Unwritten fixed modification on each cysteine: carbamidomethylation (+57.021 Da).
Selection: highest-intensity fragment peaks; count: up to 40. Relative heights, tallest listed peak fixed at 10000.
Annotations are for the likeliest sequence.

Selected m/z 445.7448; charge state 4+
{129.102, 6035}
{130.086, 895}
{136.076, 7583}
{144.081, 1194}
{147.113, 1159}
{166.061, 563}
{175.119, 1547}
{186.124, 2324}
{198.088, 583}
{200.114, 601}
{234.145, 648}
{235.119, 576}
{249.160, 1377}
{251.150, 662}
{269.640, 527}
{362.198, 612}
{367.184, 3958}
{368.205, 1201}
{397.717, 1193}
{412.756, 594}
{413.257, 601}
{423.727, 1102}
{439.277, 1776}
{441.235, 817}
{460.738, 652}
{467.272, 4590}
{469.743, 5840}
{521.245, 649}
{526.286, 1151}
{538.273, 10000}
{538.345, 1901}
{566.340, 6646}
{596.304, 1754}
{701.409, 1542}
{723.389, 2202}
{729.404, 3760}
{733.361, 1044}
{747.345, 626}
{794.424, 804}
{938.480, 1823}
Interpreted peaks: [(136.076, "immonium Y"), (175.119, "y1"), (186.124, "int(GK)"), (200.114, "b1"), (235.119, "int(PH)"), (269.640, "y4^2"), (362.198, "y6^2"), (368.205, "b3"), (397.717, "y7^2"), (439.277, "a4"), (441.235, "y8^2"), (460.738, "y9-H2O^2"), (467.272, "b4"), (469.743, "y9^2"), (521.245, "y4-NH3"), (526.286, "y10^2"), (538.273, "y4"), (538.345, "a5"), (566.340, "b5"), (701.409, "a6"), (723.389, "y6"), (729.404, "b6"), (794.424, "y7"), (938.480, "y9")]
Likeliest peptide: (+43.01)-RPAVVYIGSAGKPHER
Posterior probability: 99%
Mods: carbamylation on the N-terminus; Precursor error: -2.2 ppm; Bonds covered: 11 of 15; Organism: Homo sapiens; Neutral mass: 1778.950 Da; Residues the ladder does not order: P2-A3, G11-K12, P13-E15

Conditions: Sample origin: Homo sapiens. The sample: clinical group: histologically normal; time: adult; material: natural killer cells; extract: basic reversed-phase peptide fractionation; method: basic reversed-phase fractionation, LTQ Orbitrap Elite; fraction: 09. Enzyme used for proteolysis: trypsin. Which fragmentation method? HCD.